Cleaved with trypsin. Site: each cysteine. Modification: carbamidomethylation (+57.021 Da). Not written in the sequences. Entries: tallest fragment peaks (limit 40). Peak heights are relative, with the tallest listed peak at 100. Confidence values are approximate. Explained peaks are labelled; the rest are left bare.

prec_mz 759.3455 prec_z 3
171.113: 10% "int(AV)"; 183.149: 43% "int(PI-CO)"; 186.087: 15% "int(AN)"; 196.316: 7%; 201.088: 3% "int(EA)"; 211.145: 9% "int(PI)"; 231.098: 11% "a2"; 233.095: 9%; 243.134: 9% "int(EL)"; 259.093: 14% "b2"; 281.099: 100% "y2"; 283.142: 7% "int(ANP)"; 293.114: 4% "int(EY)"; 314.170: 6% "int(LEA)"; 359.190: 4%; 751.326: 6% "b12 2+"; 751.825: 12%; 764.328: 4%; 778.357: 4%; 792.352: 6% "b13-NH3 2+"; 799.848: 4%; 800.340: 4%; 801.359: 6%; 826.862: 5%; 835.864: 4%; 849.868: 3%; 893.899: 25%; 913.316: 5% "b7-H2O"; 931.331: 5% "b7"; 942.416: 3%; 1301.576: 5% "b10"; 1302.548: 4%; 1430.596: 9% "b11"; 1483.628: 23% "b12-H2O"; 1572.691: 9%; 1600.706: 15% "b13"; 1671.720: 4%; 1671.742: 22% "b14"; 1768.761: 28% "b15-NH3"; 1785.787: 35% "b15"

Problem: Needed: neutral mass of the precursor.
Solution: 2275.015 Da = 3 × (m/z − 1.00728).

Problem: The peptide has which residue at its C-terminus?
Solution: Methionine, symbol M.

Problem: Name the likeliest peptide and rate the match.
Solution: EEYEDHQKELEAVANPIMM (prob. 99%)

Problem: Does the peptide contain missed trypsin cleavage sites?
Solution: Cleavage was missed after K8, for a total of 1.

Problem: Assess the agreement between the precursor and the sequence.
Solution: The calculated m/z comes out at 759.3452, for an error of +0.4 ppm.

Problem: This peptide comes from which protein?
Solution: Heat shock protein 70 (SMACR_08900, A0A8S8ZGZ7), residues 589 to 607.